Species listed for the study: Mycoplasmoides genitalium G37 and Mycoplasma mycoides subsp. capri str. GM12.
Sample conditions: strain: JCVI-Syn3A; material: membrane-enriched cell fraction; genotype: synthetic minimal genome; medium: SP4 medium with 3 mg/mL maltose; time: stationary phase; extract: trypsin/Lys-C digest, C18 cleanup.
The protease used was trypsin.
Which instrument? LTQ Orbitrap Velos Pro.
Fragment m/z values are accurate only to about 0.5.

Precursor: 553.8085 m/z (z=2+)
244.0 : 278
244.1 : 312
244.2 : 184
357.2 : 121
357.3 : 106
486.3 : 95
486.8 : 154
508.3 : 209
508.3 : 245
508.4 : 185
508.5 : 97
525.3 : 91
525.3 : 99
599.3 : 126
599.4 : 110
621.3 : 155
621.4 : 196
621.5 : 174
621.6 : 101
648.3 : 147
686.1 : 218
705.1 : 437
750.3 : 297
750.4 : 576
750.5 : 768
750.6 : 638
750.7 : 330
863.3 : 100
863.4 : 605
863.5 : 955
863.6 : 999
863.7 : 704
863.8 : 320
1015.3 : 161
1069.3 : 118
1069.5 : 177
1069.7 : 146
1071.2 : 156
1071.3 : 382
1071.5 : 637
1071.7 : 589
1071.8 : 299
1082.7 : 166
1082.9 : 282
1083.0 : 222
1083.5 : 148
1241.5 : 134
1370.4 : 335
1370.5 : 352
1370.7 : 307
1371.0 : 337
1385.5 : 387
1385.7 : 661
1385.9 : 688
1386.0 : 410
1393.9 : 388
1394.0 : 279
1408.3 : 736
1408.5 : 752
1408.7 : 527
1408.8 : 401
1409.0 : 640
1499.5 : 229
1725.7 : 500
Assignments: b2 244.1; b3 357.2; b4 486.3; y4 508.3; b5 599.3; y5 621.4; y6 750.5; y7 863.6
Best hit: DQIELFLTK [possible]
Neutral mass: 1105.602 Da